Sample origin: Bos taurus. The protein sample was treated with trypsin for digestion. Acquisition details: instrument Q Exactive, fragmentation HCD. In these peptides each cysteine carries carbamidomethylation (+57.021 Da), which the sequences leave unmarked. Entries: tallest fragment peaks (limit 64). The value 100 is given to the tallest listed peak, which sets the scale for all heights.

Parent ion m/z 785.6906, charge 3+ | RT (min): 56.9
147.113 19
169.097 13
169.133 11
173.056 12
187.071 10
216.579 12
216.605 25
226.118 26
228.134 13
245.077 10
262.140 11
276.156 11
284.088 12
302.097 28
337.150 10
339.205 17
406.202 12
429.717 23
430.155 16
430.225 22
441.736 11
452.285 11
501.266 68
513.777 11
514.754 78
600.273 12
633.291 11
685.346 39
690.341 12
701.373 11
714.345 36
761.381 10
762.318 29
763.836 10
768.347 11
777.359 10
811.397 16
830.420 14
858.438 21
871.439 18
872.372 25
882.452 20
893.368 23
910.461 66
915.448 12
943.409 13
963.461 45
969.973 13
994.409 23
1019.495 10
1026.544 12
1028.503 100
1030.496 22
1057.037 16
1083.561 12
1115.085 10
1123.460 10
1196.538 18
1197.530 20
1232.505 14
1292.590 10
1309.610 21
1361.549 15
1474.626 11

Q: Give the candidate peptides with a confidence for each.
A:
1. DGEQPQILLEDSSAGDDSVHDK (confidence 99%)

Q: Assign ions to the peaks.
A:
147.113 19 y1+
169.097 13 ?
169.133 11 ?
173.056 12 b2+
187.071 10 ?
216.579 12 ?
216.605 25 ?
226.118 26 ?
228.134 13 ?
245.077 10 ?
262.140 11 y2+
276.156 11 ?
284.088 12 b3-H2O+
302.097 28 b3+
337.150 10 ?
339.205 17 ?
406.202 12 ?
429.717 23 ?
430.155 16 b4+
430.225 22 ?
441.736 11 ?
452.285 11 ?
501.266 68 ?
513.777 11 ?
514.754 78 ?
600.273 12 ?
633.291 11 ?
685.346 39 ?
690.341 12 ?
701.373 11 ?
714.345 36 ?
761.381 10 ?
762.318 29 ?
763.836 10 ?
768.347 11 b7+
777.359 10 ?
811.397 16 ?
830.420 14 ?
858.438 21 ?
871.439 18 ?
872.372 25 y8+
882.452 20 ?
893.368 23 ?
910.461 66 ?
915.448 12 ?
943.409 13 y9+
963.461 45 y18++
969.973 13 ?
994.409 23 ?
1019.495 10 ?
1026.544 12 ?
1028.503 100 ?
1030.496 22 ?
1057.037 16 ?
1083.561 12 ?
1115.085 10 ?
1123.460 10 ?
1196.538 18 ?
1197.530 20 ?
1232.505 14 y12+
1292.590 10 ?
1309.610 21 ?
1361.549 15 y13+
1474.626 11 y14+
Another precursor seems to contribute: VVDREDPVPAASPVTHAGASVGPVETVPQEK (4+), giving y2+ 276.156, y4+ 501.266, b6+ 714.345, b7+ 811.397, y7+ 830.420, b8+ 910.461, y9+ 1026.544, y10+ 1083.561